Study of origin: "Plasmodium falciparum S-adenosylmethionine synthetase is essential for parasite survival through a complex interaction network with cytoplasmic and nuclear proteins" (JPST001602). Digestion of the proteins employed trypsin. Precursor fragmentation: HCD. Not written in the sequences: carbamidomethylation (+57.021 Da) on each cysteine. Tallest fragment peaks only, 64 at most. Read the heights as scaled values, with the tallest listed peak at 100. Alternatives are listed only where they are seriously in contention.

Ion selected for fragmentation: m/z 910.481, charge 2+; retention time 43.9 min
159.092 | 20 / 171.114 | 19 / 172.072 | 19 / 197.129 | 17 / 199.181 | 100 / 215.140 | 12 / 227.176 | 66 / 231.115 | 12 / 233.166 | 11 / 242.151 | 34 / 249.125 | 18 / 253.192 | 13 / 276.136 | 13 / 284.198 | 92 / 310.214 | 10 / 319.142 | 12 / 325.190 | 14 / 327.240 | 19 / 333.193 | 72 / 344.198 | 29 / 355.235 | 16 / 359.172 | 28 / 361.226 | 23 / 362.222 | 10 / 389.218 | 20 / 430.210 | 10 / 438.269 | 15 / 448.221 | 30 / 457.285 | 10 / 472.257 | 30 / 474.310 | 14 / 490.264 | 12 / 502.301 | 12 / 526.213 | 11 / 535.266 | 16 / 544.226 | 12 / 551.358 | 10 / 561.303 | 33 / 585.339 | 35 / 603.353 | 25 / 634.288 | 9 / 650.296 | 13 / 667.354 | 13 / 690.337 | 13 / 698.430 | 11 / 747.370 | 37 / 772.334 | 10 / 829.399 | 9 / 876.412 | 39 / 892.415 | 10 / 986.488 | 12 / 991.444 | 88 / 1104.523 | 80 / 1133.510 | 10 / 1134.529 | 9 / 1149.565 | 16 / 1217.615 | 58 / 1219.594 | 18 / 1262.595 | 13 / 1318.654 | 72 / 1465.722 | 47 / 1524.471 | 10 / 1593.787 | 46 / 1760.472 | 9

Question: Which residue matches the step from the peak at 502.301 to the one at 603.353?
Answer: That is a gap of 101.052, so it matches threonine (T) (residue mass 101.048).

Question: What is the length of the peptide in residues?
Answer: 16 residues.

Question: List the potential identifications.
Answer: ILGAFTLIDEGELDWK
Probability correct: 0.99
Runners-up: none in contention

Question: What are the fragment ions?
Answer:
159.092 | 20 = imm(W) / 171.114 | 19 = internal LG / 172.072 | 19 = ? / 197.129 | 17 = internal TL-H2O / 199.181 | 100 = a2 / 215.140 | 12 = internal TL / 227.176 | 66 = b2 / 231.115 | 12 = internal FT-H2O / 233.166 | 11 = ? / 242.151 | 34 = internal LGA / 249.125 | 18 = internal FT / 253.192 | 13 = ? / 276.136 | 13 = internal GAF / 284.198 | 92 = b3 / 310.214 | 10 = ? / 319.142 | 12 = ? / 325.190 | 14 = ? / 327.240 | 19 = a4 / 333.193 | 72 = y2 / 344.198 | 29 = ? / 355.235 | 16 = b4 / 359.172 | 28 = ? / 361.226 | 23 = ? / 362.222 | 10 = ? / 389.218 | 20 = internal LGAF / 430.210 | 10 = y3-H2O / 438.269 | 15 = ? / 448.221 | 30 = y3 / 457.285 | 10 = ? / 472.257 | 30 = ? / 474.310 | 14 = a5 / 490.264 | 12 = ? / 502.301 | 12 = b5 / 526.213 | 11 = ? / 535.266 | 16 = ? / 544.226 | 12 = ? / 551.358 | 10 = ? / 561.303 | 33 = y4 / 585.339 | 35 = b6-H2O / 603.353 | 25 = b6 / 634.288 | 9 = ? / 650.296 | 13 = ? / 667.354 | 13 = ? / 690.337 | 13 = ? / 698.430 | 11 = b7-H2O / 747.370 | 37 = y6 / 772.334 | 10 = ? / 829.399 | 9 = ? / 876.412 | 39 = y7 / 892.415 | 10 = ? / 986.488 | 12 = ? / 991.444 | 88 = y8 / 1104.523 | 80 = y9 / 1133.510 | 10 = ? / 1134.529 | 9 = ? / 1149.565 | 16 = ? / 1217.615 | 58 = y10 / 1219.594 | 18 = ? / 1262.595 | 13 = ? / 1318.654 | 72 = y11 / 1465.722 | 47 = y12 / 1524.471 | 10 = ? / 1593.787 | 46 = y14 / 1760.472 | 9 = ?